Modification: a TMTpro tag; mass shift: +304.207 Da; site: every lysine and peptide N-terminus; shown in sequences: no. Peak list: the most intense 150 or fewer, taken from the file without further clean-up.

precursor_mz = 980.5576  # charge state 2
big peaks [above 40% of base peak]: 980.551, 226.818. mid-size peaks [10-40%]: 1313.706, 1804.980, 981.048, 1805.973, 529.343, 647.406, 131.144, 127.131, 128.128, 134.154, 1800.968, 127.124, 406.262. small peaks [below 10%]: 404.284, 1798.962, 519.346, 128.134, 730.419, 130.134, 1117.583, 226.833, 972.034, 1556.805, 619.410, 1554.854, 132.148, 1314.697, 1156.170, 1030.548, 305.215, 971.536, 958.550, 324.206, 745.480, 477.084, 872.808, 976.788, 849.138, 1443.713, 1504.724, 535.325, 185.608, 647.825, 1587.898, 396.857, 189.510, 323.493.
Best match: TLQPVSGSEIDLQLR
Confidence in the match: 90%
Modifications: only the fixed ones | Mass error: +2.3 ppm | Backbone bonds with an ion: 6 of 14 | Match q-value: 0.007 | Residues the ladder does not order: P4-V5, G7-D11, L12-R15
Marked peaks: 980.551: parent^2, 1313.706: y(12), 981.048: parent^2 isotope, 529.343: y(4), 647.406: b(3), 131.144: tag reporter, 127.131: tag reporter, 128.128: tag reporter, 134.154: tag reporter, 127.124: tag reporter, 406.262: b(1), 519.346: b(2), 128.134: tag reporter, 130.134: tag reporter, 1117.583: y(10), 972.034: parent-NH3^2, 619.410: a(3), 1554.854: y(14), 132.148: tag reporter, 1030.548: y(9), 305.215: tag ion

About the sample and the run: Protease used: trypsin. MS instrument: Orbitrap Fusion Lumos.